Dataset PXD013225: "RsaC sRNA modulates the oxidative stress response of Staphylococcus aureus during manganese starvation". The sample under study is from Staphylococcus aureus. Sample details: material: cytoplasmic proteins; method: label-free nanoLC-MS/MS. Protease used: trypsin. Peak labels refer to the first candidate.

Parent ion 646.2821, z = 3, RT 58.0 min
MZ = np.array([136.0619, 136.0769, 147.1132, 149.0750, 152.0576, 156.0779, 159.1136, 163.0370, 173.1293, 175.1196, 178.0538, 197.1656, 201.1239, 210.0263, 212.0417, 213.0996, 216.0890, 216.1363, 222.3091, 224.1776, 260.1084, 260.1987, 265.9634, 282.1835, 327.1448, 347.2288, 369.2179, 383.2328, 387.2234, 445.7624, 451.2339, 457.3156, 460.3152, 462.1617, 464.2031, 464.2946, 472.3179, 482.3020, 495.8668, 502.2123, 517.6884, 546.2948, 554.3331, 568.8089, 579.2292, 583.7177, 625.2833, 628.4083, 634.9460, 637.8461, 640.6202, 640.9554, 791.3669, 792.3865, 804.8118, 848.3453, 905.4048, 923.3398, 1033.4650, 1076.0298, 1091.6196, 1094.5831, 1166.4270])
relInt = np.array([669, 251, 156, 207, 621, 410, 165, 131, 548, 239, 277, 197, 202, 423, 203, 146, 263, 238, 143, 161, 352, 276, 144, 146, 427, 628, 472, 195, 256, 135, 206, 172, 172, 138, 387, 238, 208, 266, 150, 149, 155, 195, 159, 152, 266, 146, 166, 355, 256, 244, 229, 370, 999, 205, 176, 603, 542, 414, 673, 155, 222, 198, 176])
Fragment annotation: 156.08: y1; 213.10: y2; 327.14: y4; 464.20: y5; 579.23: y6; 923.34: y9; 462.16: y9^2; 1166.43: y11; 583.72: y11^2; 804.81: y15^2; 848.35: y16^2; 457.32: b4; 517.69: y10-NH3^2; 224.18: b2-H2O; 554.33: b5-H2O; 640.62: precursor-NH3^3; 640.96: precursor-NH3^3 13C
Rank 1: KISKDAQDQDNDDHGGGH
Reliability: 99%
PTMs: none | Share of listed intensity explained: 25% | Protein's organism: Staphylococcus aureus